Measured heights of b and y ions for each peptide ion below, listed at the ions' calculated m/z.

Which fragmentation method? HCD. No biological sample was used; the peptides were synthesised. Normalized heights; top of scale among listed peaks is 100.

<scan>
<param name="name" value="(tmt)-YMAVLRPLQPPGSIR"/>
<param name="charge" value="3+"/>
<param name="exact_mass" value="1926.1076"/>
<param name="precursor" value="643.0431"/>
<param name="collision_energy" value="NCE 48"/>
<mzs>175.12 265.16 288.20 375.24 393.23 432.26 482.29 482.78 524.27 529.31 587.35 595.31 626.36 651.38 694.38 699.91 754.42 767.95 807.46 867.50 964.56 1120.66 1173.70 1301.76</mzs>
<intensities>80 3 6 3 49 12 13 4 60 27 13 100 60 24 68 3 11 3 18 7 43 3 4 4</intensities>
<ann>"y1" "y5(2+)" "y2" "y3" "b1" "y4" "b6(2+)" "y9(2+)" "b2" "y5" "b8(2+)" "b3" "y6" "b9(2+)" "b4" "b10(2+)" "y7" "y14(2+)" "b5" "y8" "y9" "y10" "b8" "b9"</ann>
</scan>

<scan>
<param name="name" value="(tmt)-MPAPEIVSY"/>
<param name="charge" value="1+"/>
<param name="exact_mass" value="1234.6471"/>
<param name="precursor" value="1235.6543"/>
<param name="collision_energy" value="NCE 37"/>
<mzs>182.08 269.11 361.21 458.26 529.30 626.35 707.36 755.40 868.48 875.45 967.55 1054.58</mzs>
<intensities>1 5 100 30 51 1 4 59 17 2 6 1</intensities>
<ann>"y1" "y2" "b1" "b2" "b3" "b4" "y6" "b5" "b6" "y8" "b7" "b8"</ann>
</scan>

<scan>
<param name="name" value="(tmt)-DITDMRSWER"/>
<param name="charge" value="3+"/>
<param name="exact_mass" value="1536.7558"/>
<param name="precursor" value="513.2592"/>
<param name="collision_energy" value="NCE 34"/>
<mzs>175.12 345.20 432.71 458.28 481.25 490.24 559.33 577.27 597.29 674.36 682.33</mzs>
<intensities>8 3 100 3 1 1 2 4 3 32 3</intensities>
<ann>"y1" "b1" "y6(2+)" "b2" "b6(2+)" "y3" "b3" "y4" "y9(2+)" "b4" "b9(2+)"</ann>
</scan>

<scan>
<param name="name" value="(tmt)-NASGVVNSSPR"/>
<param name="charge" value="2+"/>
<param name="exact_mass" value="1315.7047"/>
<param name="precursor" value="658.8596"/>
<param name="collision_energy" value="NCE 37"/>
<mzs>175.12 272.17 344.21 359.20 415.25 446.24 502.28 559.30 560.28 658.37 659.35 757.44 815.44 871.48 902.47 958.52 973.51 1045.55</mzs>
<intensities>7 8 10 2 6 2 4 7 3 27 100 9 3 5 8 6 8 6</intensities>
<ann>"y1" "y2" "b1" "y3" "b2" "y4" "b3" "b4" "y5" "b5" "y6" "b6" "y8" "b7" "y9" "b8" "y10" "b9"</ann>
</scan>

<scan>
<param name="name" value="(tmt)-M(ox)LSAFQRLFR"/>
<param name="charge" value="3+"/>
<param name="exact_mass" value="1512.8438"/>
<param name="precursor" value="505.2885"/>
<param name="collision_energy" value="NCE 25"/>
<mzs>175.12 296.19 322.19 360.22 377.21 433.75 435.27 469.27 490.29 512.79 540.30 569.33 577.32 596.84 648.36 670.37 795.43</mzs>
<intensities>100 2 21 10 14 5 33 24 24 14 26 26 17 17 88 76 14</intensities>
<ann>"y1" "y4(2+)" "y2" "y5(2+)" "b1" "y6(2+)" "y3" "y7(2+)" "b2" "y8(2+)" "b7(2+)" "y9(2+)" "b3" "b8(2+)" "b4" "b9(2+)" "b5"</ann>
</scan>

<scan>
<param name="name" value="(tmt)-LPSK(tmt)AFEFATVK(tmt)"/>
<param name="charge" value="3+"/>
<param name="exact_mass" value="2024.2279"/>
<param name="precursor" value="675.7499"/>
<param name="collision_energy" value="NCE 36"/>
<mzs>343.25 376.28 440.31 442.80 475.34 478.32 527.34 551.85 576.39 616.38 647.43 689.91 725.43 749.96 775.95 793.47 794.50 825.49 842.00 923.54 1070.61 1102.70 1141.65 1231.75 1378.81 1449.85</mzs>
<intensities>49 24 1 7 11 11 1 11 20 34 19 17 14 3 13 5 20 4 100 10 8 1 7 2 2 1</intensities>
<ann>"b1" "y1" "b2" "b4(2+)" "y2" "b5(2+)" "b3" "b6(2+)" "y3" "b7(2+)" "y4" "b8(2+)" "b9(2+)" "y9(2+)" "b10(2+)" "y10(2+)" "y5" "b11(2+)" "y11(2+)" "y6" "y7" "b6" "y8" "b7" "b8" "b9"</ann>
</scan>

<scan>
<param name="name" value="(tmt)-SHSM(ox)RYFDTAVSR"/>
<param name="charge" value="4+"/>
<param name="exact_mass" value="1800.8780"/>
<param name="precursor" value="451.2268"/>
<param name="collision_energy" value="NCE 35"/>
<mzs>175.12 181.11 227.63 262.15 271.15 317.20 336.50 361.22 385.53 422.72 423.87 432.26 454.26 533.30 577.78 635.30 648.33 674.82 685.82</mzs>
<intensities>35 6 28 83 7 16 5 100 5 7 29 72 19 38 6 39 8 6 10</intensities>
<ann>"y1" "y3(2+)" "b2(2+)" "y2" "b3(2+)" "b1" "b6(3+)" "y3" "b7(3+)" "b5(2+)" "b8(3+)" "y4" "b2" "y5" "b7(2+)" "b8(2+)" "y6" "y11(2+)" "b9(2+)"</ann>
</scan>

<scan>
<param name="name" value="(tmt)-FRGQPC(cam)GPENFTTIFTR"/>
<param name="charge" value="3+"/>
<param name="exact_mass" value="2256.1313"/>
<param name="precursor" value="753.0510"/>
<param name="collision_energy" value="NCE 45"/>
<mzs>175.12 267.17 276.17 295.68 359.71 377.24 408.24 423.24 443.25 488.26 516.77 533.34 536.32 565.29 590.36 629.81 637.37 686.84 718.42 738.41 760.37 810.89 885.48 975.50 999.53 1032.52 1128.57 1129.58 1225.62 1282.64 1372.66 1442.67 1539.73</mzs>
<intensities>100 15 19 8 17 19 9 20 6 19 34 8 19 7 54 41 23 50 23 30 6 3 18 8 20 16 10 7 10 10 7 3 5</intensities>
<ann>"y1" "b2(2+)" "y2" "b3(2+)" "b4(2+)" "b1" "b5(2+)" "y3" "y7(2+)" "b6(2+)" "b7(2+)" "b2" "y4" "b8(2+)" "b3" "b9(2+)" "y5" "b10(2+)" "b4" "y6" "b11(2+)" "b12(2+)" "y7" "b6" "y8" "b7" "y9" "b8" "y10" "y11" "b10" "y12" "y13"</ann>
</scan>

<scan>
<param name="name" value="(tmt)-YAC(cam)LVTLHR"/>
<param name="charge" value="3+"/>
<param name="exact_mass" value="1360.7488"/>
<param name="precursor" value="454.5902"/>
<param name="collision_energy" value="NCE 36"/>
<mzs>156.59 175.12 213.13 263.66 312.18 393.23 425.26 464.27 526.31 624.30 625.38 737.39 836.45 937.50</mzs>
<intensities>4 41 2 4 19 23 20 48 89 100 26 33 4 1</intensities>
<ann>"y2(2+)" "y1" "y3(2+)" "y4(2+)" "y2" "b1" "y3" "b2" "y4" "b3" "y5" "b4" "b5" "b6"</ann>
</scan>

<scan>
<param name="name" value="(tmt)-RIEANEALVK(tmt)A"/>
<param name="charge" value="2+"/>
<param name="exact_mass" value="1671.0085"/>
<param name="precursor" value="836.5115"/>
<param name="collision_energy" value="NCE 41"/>
<mzs>386.27 447.31 507.28 546.38 628.40 659.47 730.50 942.52 1013.56 1044.63 1126.64 1225.71</mzs>
<intensities>57 100 33 46 60 25 29 87 58 36 47 46</intensities>
<ann>"b1" "y2" "b7(2+)" "y3" "b3" "y4" "y5" "b6" "b7" "y8" "b8" "b9"</ann>
</scan>

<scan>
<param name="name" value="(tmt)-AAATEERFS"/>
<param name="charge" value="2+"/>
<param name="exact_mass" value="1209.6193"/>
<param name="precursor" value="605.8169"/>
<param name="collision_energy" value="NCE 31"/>
<mzs>253.12 301.21 372.24 409.22 443.28 479.76 538.26 544.33 553.30 673.37 802.41 839.39 910.43</mzs>
<intensities>14 27 13 26 19 100 79 17 38 78 24 10 24</intensities>
<ann>"y2" "b1" "b2" "y3" "b3" "b7(2+)" "y4" "b4" "b8(2+)" "b5" "b6" "y7" "y8"</ann>
</scan>

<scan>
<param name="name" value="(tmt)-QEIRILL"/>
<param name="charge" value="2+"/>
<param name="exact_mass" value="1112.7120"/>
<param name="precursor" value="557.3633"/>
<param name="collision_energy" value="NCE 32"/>
<mzs>132.10 245.19 358.23 378.73 435.27 487.27 491.82 514.37 600.36 627.46 756.50</mzs>
<intensities>16 30 17 76 27 100 60 14 11 76 14</intensities>
<ann>"y1" "y2" "b1" "b4(2+)" "b5(2+)" "b2" "b6(2+)" "y4" "b3" "y5" "y6"</ann>
</scan>

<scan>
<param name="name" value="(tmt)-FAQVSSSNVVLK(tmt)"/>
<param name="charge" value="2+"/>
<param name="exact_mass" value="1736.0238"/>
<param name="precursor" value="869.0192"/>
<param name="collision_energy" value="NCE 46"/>
<mzs>376.28 377.24 448.28 489.36 576.33 588.43 675.40 687.50 762.43 849.47 936.50 1050.54 1149.61</mzs>
<intensities>48 98 85 31 100 13 26 3 13 7 6 14 2</intensities>
<ann>"y1" "b1" "b2" "y2" "b3" "y3" "b4" "y4" "b5" "b6" "b7" "b8" "b9"</ann>
</scan>

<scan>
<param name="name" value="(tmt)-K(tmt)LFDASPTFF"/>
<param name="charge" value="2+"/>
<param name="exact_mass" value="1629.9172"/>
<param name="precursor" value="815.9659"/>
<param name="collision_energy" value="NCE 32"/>
<mzs>166.09 313.15 414.20 511.26 517.33 560.84 587.43 598.29 609.37 659.89 700.51 733.43 847.58 962.61 1033.64 1120.68 1318.78</mzs>
<intensities>2 18 2 23 17 66 8 3 12 100 5 30 4 19 14 40 7</intensities>
<ann>"y1" "y2" "y3" "y4" "b5(2+)" "b6(2+)" "b1" "y5" "b7(2+)" "b8(2+)" "b2" "b9(2+)" "b3" "b4" "b5" "b6" "b8"</ann>
</scan>